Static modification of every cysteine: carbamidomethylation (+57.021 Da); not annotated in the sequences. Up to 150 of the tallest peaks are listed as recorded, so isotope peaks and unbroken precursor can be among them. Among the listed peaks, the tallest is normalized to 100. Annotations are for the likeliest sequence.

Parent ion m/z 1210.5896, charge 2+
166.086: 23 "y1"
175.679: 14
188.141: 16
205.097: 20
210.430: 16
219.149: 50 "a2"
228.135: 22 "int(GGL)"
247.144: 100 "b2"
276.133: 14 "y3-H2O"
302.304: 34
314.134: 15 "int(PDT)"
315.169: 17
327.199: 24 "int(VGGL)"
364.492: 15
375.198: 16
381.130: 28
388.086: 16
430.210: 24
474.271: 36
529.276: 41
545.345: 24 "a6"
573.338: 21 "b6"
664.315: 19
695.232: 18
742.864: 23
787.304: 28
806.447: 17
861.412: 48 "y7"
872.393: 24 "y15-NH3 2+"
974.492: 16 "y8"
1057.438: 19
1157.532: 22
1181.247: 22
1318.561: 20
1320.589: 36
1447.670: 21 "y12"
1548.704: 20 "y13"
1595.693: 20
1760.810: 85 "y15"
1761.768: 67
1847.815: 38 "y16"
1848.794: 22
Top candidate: VFVGGLSPDTSEEQIKEYFGAF [0.90]
Calculated monoisotopic mass: 2419.1584 Da | Precursor mass error: +2.6 ppm | Cleavages seen: 8 of 21 | Precursor neutral mass: 2419.165 Da | Cleavage: one end was not made by the enzyme | Stretches of unproven order: V1-F2, V3-L6, P8-D9, S11-Q14, K16-A21

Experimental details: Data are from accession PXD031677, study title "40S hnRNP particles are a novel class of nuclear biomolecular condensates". Sample species: Homo sapiens. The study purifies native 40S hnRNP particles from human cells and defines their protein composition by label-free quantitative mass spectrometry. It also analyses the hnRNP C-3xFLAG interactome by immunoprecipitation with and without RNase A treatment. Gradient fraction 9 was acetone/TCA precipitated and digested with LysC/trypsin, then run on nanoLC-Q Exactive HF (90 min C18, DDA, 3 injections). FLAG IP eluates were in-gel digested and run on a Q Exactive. Enzyme: trypsin.